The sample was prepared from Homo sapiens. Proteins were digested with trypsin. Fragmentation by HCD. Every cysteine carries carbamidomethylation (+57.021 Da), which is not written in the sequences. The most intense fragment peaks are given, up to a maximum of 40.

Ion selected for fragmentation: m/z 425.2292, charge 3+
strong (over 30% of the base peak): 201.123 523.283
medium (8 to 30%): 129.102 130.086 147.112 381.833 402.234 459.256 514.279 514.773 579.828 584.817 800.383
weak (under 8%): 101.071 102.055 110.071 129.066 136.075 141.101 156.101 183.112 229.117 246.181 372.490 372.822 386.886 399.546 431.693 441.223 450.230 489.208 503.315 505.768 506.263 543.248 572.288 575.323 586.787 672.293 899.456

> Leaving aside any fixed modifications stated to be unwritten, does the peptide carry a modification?
Negative.

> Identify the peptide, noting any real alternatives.
DIQREEEKVK - confident

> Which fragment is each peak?
147.112 y1, 246.181 y2, 503.315 y4, 459.256 y7^2+, 523.283 y8^2+, 579.828 y9^2+, 386.886 y9^3+, 229.117 b2, 129.102 y1-18, 130.086 y1-17, 514.279 y8-18^2+, 514.773 y8-17^2+, 201.123 a2, 543.248 internal QREE, 101.071 immonium Q, 102.055 immonium E